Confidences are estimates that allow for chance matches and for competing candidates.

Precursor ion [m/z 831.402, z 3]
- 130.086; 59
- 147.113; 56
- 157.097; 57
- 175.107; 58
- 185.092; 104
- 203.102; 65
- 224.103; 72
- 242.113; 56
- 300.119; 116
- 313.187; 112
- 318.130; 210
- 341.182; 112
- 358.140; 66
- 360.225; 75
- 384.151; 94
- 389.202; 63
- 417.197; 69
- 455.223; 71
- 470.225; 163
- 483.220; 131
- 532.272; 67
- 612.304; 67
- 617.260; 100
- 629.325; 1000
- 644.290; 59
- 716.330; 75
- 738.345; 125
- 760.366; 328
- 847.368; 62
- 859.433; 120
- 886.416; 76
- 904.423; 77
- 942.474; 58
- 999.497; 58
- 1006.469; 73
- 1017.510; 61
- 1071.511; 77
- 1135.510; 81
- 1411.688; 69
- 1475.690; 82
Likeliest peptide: TTDVTGSIELPSGVEM(ox)VMPGDNVK (confident, 99%)
PTMs: oxidation on M16
Chemical formula: C104H174N26O40S2
Matched intensity: 91%
Bonds covered: 13 of 23
Protein: Elongation factor Tu (tuf, A0AAI8QHM7)
Residues: 340-363
Measured neutral mass: 2491.184 Da
Fragment ions:
mz,ion
130.09,y(1)-NH3
147.11,y(1)
157.10,internal-GV
175.11,a(2)
185.09,b(2)-H2O
203.10,b(2)
224.10,internal-PSG-H2O
242.11,internal-PSG
300.12,b(3)-H2O
318.13,b(3)
341.18,internal-PSGV
360.23,y(3)
384.15,internal-PGDN
389.20,a(4)
417.20,b(4)
470.23,internal-PSGVE
483.22,internal-PGDNV
532.27,y(5)
612.30,y(6)-NH3
617.26,internal-PSGVEM(ox)
629.33,y(6)
644.29,b(7)-H2O
738.35,y(14)^2
760.37,y(7)
859.43,y(8)
886.42,b(9)-H2O
904.42,b(9)
942.47,y(9)-CH4SO
999.50,b(10)-H2O
1006.47,y(9)
1017.51,b(10)
1071.51,y(10)-CH4SO
1135.51,y(10)
1411.69,y(14)-CH4SO
1475.69,y(14)

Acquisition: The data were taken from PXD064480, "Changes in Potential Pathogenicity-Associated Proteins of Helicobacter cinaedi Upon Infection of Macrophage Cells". Sample origin: Helicobacter cinaedi CCUG 18818 = ATCC BAA-847. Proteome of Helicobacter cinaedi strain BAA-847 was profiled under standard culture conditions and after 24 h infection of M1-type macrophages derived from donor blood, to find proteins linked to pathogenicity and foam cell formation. Protein cleavage by trypsin. The mass spectrometer was Q Exactive HF.